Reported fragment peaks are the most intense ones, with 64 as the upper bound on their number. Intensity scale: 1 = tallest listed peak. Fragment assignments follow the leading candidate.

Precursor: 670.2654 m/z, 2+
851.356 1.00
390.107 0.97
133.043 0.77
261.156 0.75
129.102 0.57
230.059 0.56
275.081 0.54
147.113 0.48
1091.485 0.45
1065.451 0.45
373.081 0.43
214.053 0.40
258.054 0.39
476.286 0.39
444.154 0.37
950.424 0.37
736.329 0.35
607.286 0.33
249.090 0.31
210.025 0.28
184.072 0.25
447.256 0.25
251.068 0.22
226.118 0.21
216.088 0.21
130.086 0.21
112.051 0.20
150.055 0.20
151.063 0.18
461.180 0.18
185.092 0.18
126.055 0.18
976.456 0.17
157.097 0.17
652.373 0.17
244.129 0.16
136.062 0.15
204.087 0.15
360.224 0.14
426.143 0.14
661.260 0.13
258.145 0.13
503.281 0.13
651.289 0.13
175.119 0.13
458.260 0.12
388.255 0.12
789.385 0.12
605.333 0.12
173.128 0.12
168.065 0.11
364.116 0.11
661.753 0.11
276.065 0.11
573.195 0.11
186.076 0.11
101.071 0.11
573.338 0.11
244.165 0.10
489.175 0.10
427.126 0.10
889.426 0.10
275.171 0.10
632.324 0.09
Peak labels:
147.113 → y1 +K
261.156 → y2 +N
360.224 → y3 +V
447.256 → y4 +S
607.286 → y5 +C(cam)
736.329 → y6 +E
851.356 → y7 +D
950.424 → y8 +V
1065.451 → y9 +D
275.081 → b2 +C(cam)N
390.107 → b3 +D
489.175 → b4 +V
129.102 → y1-H2O
130.086 → y1-NH3
244.129 → y2-NH3
258.054 → b2-NH3
373.081 → b3-NH3
133.043 → a1
461.180 → a4
661.260 → parent-H2O(2+)
661.753 → parent-NH3(2+)
Top candidate: C(cam)NDVDEC(cam)SVNK
Probability correct: 99%
Modifications: carbamidomethylation on C1 and carbamidomethylation on C7
Formula: C50H82N16O23S2
Error: -1.3 ppm
Matched intensity: 52%
Organism: Porites lobata
Stretches of unproven order: C1-N2

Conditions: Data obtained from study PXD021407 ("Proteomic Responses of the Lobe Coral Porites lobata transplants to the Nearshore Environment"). Organism of origin: Porites lobata. Reciprocal transplant experiment with lobe coral colonies from a polluted nearshore site and a less polluted offshore site, testing whether the populations are locally adapted. Fragments of three colonies per population were back- or cross-transplanted for 30 days (4 origin-by-site treatments) and the coral host proteome was compared. Sample conditions: material: coral fragment; extract: host S9 post-mitochondrial protein fraction, tryptic digest. Digested with trypsin. The fragmentation method was HCD, and the measurements were made on Q Exactive.